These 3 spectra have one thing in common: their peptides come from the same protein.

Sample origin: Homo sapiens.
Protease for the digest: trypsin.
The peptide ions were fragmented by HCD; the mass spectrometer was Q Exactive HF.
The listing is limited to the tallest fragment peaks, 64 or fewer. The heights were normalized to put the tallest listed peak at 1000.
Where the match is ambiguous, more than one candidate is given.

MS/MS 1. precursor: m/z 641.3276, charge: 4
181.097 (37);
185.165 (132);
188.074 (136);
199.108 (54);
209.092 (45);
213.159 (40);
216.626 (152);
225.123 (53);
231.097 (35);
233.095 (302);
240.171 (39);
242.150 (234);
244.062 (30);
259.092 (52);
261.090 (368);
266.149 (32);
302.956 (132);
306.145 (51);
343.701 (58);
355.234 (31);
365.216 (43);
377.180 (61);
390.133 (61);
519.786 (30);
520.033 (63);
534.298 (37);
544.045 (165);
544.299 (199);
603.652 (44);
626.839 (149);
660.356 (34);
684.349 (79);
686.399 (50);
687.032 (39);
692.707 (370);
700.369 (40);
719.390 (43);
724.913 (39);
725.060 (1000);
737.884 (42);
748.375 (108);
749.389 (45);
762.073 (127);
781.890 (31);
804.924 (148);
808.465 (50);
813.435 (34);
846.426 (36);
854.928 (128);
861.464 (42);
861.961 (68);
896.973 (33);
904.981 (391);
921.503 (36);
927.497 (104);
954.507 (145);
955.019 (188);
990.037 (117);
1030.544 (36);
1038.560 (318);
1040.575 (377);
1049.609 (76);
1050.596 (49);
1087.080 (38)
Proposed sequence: MEEPPAVSLLQDWSRHPQGTKR 99%
Identified fragments: 231.097 = internal-EE-CO, 233.095 = a2, 242.150 = internal-LQ, 259.092 = internal-EE, 261.090 = b2, 266.149 = internal-PPA, 343.701 = y6^2+, 355.234 = internal-LLQ, 365.216 = internal-PPAV, 390.133 = b3, 544.045 = y19^4+, 544.299 = y19^4+ isotope, 603.652 = y15^3+, 626.839 = y10^2+, 660.356 = y17^3+, 684.349 = y11^2+, 686.399 = y6, 692.707 = y18^3+, 725.060 = y19^3+, 748.375 = y12^2+, 804.924 = y13^2+, 861.464 = y14^2+, 861.961 = y14^2+ isotope, 904.981 = y15^2+, 954.507 = y16^2+, 990.037 = y17^2+, 1038.560 = y18^2+, 1087.080 = y19^2+

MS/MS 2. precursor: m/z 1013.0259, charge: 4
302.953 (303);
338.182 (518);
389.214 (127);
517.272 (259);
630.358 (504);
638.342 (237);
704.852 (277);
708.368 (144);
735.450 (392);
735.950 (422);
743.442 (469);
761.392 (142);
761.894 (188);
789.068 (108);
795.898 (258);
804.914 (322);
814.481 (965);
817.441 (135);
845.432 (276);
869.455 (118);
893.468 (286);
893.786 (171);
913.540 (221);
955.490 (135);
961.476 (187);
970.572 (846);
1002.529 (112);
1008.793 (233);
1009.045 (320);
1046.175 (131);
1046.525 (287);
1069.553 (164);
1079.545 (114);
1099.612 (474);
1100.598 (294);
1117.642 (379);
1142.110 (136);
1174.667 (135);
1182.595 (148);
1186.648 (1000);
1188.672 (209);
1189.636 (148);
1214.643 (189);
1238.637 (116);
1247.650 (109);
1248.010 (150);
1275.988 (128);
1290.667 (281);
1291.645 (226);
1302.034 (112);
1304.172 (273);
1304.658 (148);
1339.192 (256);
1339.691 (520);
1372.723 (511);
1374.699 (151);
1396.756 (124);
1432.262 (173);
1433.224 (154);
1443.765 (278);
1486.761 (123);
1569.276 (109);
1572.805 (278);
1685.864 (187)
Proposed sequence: SHILEQHPHTLDLSPSEKSNILEAWSEGVALLQDVR 99%
Identified fragments: 338.182 = b3, 389.214 = y3, 517.272 = y4, 630.358 = y5, 638.342 = b11-H2O^2+, 704.852 = b12^2+, 708.368 = b6, 743.442 = y6, 761.392 = b13^2+, 761.894 = b13^2+ isotope, 795.898 = b14-H2O^2+, 804.914 = b14^2+, 814.481 = y7, 845.432 = b7, 869.455 = b23^3+, 913.540 = y8, 961.476 = b17^2+, 970.572 = y9, 1046.175 = b28^3+, 1079.545 = b9, 1099.612 = y10, 1182.595 = b21^2+, 1186.648 = y11, 1339.192 = b24^2+, 1339.691 = b24^2+ isotope, 1372.723 = y12, 1443.765 = y13, 1572.805 = y14, 1685.864 = y15

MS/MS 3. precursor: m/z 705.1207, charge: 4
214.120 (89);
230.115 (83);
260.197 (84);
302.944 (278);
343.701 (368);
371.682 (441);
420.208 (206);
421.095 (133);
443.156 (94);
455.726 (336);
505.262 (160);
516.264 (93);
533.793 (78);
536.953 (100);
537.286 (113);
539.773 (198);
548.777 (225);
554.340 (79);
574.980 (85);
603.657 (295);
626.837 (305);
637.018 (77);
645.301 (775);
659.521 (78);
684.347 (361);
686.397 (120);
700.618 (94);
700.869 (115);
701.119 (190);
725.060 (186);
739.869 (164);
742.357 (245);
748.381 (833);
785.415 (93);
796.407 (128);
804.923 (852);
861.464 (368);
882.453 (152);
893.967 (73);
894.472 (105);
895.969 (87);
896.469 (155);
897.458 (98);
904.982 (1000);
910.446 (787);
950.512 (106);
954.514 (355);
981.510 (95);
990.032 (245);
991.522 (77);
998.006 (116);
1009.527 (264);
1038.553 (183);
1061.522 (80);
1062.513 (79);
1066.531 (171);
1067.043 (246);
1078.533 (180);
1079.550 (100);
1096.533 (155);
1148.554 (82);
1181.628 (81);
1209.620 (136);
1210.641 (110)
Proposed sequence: VRMEEPPAVSLLQDWSRHPQGTKR 99%
Identified fragments: 343.701 = y6^2+, 371.682 = b6^2+, 420.208 = b7^2+, 455.726 = b8^2+, 505.262 = b9^2+, 516.264 = b4, 533.793 = y9^2+, 536.953 = y13^3+, 537.286 = y13^3+ isotope, 539.773 = b10-H2O^2+, 548.777 = b10^2+, 603.657 = y15^3+, 626.837 = y10^2+, 645.301 = b5, 684.347 = y11^2+, 686.397 = y6, 700.618 = precursor-H2O^4+, 700.869 = precursor-NH3^4+, 701.119 = precursor-NH3^4+ isotope, 725.060 = y19^3+, 739.869 = y12-NH3^2+, 742.357 = b6, 748.381 = y12^2+, 796.407 = y13-NH3^2+, 804.923 = y13^2+, 861.464 = y14^2+, 882.453 = a8, 895.969 = y15-H2O^2+, 896.469 = y15-NH3^2+, 904.982 = y15^2+, 910.446 = b8, 954.514 = y16^2+, 981.510 = y17-NH3^2+, 990.032 = y17^2+, 998.006 = b17^2+, 1009.527 = b9, 1038.553 = y18^2+, 1066.531 = b18^2+, 1078.533 = b10-H2O, 1096.533 = b10, 1181.628 = a11, 1209.620 = b11

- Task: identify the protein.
  Spindlin interactor and repressor of chromatin-binding protein (SPINDOC, Q9BUA3).

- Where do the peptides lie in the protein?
  SHILEQHPHTLDLSPSEKSNILEAWSEGVALLQDVR (108-143), VRMEEPPAVSLLQDWSRHPQGTKR (328-351), MEEPPAVSLLQDWSRHPQGTKR (330-351).

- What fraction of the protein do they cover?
  The coverage comes to 60 of 381 residues, or 16%.